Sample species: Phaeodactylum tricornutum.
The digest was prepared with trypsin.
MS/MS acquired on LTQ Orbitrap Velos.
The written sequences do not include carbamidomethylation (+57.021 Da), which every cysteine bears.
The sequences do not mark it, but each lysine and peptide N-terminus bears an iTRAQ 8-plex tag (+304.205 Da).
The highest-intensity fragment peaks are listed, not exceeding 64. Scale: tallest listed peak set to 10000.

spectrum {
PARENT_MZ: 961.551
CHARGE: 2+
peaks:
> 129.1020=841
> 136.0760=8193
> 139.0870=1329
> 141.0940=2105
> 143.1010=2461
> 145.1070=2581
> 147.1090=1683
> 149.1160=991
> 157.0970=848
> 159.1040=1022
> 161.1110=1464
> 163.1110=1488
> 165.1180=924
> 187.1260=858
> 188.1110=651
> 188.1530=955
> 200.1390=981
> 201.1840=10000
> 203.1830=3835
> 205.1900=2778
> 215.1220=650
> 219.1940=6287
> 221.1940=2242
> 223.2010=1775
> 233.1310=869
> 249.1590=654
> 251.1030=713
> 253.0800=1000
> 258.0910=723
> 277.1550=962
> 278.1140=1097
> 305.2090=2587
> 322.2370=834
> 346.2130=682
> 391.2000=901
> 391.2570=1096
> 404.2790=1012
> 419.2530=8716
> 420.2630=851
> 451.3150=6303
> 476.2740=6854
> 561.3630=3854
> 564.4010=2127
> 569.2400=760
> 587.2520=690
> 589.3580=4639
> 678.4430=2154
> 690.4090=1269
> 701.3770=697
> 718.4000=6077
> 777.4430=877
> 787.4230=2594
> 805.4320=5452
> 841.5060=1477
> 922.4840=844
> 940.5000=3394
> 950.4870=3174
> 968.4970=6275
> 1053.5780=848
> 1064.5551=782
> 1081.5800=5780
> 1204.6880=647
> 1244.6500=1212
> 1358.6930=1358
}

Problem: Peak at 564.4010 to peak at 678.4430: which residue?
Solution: The match is asparagine (N): gap 114.0420, residue mass 114.0429.

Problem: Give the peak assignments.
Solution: y1 +K at 451.3150, y2 +L at 564.4010, y3 +N at 678.4430, y4 +Y at 841.5060, y7 +SYL at 1204.6880, b1 +N at 419.2530, b2 +G at 476.2740, b3 +L at 589.3580, b4 +E at 718.4000, b5 +S at 805.4320, b6 +Y at 968.4970, b7 +L at 1081.5800, b8 +Y at 1244.6500, b9 +N at 1358.6930, b4-NH3 at 701.3770, b5-H2O at 787.4230, b6-H2O at 950.4870, b7-NH3 at 1064.5551, a1 at 391.2570, a3 at 561.3630, a4 at 690.4090, a5 at 777.4430, a6 at 940.5000, a7 at 1053.5780, int YL-CO at 249.1590, int SY at 251.1030, int YL at 277.1550, int YN at 278.1140, imm Y at 136.0760, cleaved tag at 305.2090

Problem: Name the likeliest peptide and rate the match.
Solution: NGLESYLYNLK
Estimated confidence: 99%

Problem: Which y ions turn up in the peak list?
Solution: y1, y2, y3, y4 and y7.